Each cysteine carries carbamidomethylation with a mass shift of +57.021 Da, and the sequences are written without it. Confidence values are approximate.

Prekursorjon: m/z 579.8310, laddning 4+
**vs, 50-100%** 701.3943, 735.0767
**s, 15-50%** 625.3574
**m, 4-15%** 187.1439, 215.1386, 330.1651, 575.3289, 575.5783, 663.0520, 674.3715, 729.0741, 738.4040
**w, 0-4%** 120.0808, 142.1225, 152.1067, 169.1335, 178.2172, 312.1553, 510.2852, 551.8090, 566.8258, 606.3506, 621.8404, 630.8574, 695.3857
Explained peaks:
510.2852	y8++
566.8258	y9++
630.8574	y10++
674.3715	y11++
606.3506	y15+++
625.3574	y16+++
663.0520	y17+++
701.3943	y18+++
735.0767	y19+++
215.1386	b2
330.1651	b3
312.1553	b3-H2O
187.1439	a2
575.3289	p-H2O++++
575.5783	p-NH3++++
120.0808	immonium F
Putative IDs:
1) LTDLGSRLLSQLERPLTFTR | 0.90
PTMs: none; Theoretical neutral mass: 2315.2961 Da; Cleavages seen: 9 of 19; Observed mass: 2315.295 Da; Stretches of unproven order: S6-L9, E13-R20

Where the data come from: Recorded for this sample: run type: standard. Fragmented using HCD. No biological sample was used; the peptides were synthesised.